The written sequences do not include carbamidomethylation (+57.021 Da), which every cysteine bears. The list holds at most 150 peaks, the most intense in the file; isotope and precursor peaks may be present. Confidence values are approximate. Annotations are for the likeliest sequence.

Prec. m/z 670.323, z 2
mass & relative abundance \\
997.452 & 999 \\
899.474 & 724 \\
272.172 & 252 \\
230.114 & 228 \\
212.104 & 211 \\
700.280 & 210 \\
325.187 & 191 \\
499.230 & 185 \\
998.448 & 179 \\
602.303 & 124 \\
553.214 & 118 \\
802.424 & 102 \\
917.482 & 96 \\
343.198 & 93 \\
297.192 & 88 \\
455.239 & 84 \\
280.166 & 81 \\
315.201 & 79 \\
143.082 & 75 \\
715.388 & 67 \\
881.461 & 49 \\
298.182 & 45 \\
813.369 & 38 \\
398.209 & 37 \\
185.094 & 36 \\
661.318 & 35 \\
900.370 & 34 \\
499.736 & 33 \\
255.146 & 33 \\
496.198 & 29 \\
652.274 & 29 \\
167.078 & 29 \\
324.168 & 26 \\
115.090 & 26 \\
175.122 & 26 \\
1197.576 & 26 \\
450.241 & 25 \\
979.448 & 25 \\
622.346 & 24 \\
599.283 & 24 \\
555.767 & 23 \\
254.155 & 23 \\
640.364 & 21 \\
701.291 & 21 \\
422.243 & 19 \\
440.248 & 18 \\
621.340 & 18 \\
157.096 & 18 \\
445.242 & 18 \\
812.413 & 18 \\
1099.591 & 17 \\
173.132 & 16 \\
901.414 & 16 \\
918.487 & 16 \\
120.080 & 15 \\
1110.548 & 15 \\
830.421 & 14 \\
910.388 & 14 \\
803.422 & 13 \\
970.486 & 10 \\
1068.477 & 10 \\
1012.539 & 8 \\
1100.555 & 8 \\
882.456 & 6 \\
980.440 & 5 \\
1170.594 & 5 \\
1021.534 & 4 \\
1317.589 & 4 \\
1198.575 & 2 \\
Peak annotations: 175.122 (y(1)), 272.172 (y(2)), 496.198 (y(4)), 553.214 (y(5)), 700.280 (y(6)), 813.369 (y(7)), 997.452 (y(9)), 499.230 (y(9)²⁺), 1110.548 (y(10)), 555.767 (y(10)²⁺), 1197.576 (y(11)), 599.283 (y(11)²⁺), 143.082 (b(2)), 230.114 (b(3)), 343.198 (b(4)), 440.248 (b(5)), 640.364 (b(7)), 1068.477 (b(11)), 255.146 (y(2)-NH3), 398.209 (y(4)-H3PO4), 455.239 (y(5)-H3PO4), 602.303 (y(6)-H3PO4), 715.388 (y(7)-H3PO4), 802.424 (y(8)-H3PO4), 899.474 (y(9)-H3PO4), 979.448 (y(9)-H2O), 450.241 (y(9)-H3PO4²⁺), 1099.591 (y(11)-H3PO4), 212.104 (b(3)-H2O), 325.187 (b(4)-H2O), 422.243 (b(5)-H2O), 622.346 (b(7)-H2O), 970.486 (b(11)-H3PO4), 315.201 (a(4)), 621.340 (precursor-H3PO4²⁺), 661.318 (precursor-H2O²⁺), 157.096 (int PS-CO), 185.094 (int PS), 445.242 (int PSLF), 120.080 (imm. F), 499.736 (y(9)²⁺ M+1), 803.422 (y(8)-H3PO4 M+1), 998.448 (y(9) M+1), 1198.575 (y(11) M+1)
Peptide matches:
* AASLPSLFGGS(ph)PR (99%)
Modifications: phosphorylation on S11
Matched intensity: 87%
Measured neutral mass: 1338.631 Da

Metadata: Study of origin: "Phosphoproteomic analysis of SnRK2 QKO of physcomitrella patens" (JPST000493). The sample: organism: Physcomitrella patens. The protease used was trypsin. Acquisition was done on TripleTOF 5600.